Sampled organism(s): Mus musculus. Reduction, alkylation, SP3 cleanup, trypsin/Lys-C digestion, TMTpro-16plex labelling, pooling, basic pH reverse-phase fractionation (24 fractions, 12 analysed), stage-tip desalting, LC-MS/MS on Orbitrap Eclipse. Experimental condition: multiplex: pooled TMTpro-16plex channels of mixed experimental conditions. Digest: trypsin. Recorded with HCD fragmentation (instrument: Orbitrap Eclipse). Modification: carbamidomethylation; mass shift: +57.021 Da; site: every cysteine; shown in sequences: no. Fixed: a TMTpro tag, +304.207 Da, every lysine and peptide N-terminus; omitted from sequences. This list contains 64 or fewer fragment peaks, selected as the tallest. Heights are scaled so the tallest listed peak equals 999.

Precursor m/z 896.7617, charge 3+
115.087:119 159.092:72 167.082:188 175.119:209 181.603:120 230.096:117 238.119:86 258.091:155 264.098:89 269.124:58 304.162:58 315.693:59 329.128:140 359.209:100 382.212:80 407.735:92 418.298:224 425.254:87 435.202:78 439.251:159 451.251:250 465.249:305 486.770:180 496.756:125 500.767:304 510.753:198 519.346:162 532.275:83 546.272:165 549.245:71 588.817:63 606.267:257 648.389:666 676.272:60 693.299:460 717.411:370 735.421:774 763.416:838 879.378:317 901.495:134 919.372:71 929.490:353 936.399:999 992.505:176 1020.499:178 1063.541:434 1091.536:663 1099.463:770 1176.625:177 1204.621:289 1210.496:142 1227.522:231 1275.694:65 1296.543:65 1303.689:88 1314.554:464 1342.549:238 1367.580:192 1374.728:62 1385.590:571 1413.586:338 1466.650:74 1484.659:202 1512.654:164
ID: LTES[+27.9949]PCALVASQYGWSGNMER 0.45
Precursor neutral mass: 2687.263 Da
Interpreted peaks:
| m/z | ion |
|---|---|
| 175.119 | y(1) |
| 304.162 | y(2) |
| 435.202 | y(3) |
| 549.245 | y(4) |
| 606.267 | y(5) |
| 693.299 | y(6) |
| 879.378 | y(7) |
| 936.399 | y(8) |
| 1099.463 | y(9) |
| 1227.522 | y(10) |
| 1314.554 | y(11) |
| 1385.590 | y(12) |
| 1484.659 | y(13) |
| 418.298 | b(1) |
| 519.346 | b(2) |
| 648.389 | b(3) |
| 763.416 | b(4) |
| 1020.499 | b(6) |
| 1091.536 | b(7) |
| 1204.621 | b(8) |
| 1303.689 | b(9) |
| 1374.728 | b(10) |
| 676.272 | y(6)-17 |
| 919.372 | y(8)-17 |
| 1210.496 | y(10)-17 |
| 1296.543 | y(11)-18 |
| 1367.580 | y(12)-18 |
| 1466.650 | y(13)-18 |
| 735.421 | a(4) |
| 992.505 | a(6) |
| 1063.541 | a(7) |
| 1176.625 | a(8) |
| 1275.694 | a(9) |
| 230.096 | internal PC-28 |
| 258.091 | internal PC |
| 329.128 | internal PCA |
| 159.092 | W immonium |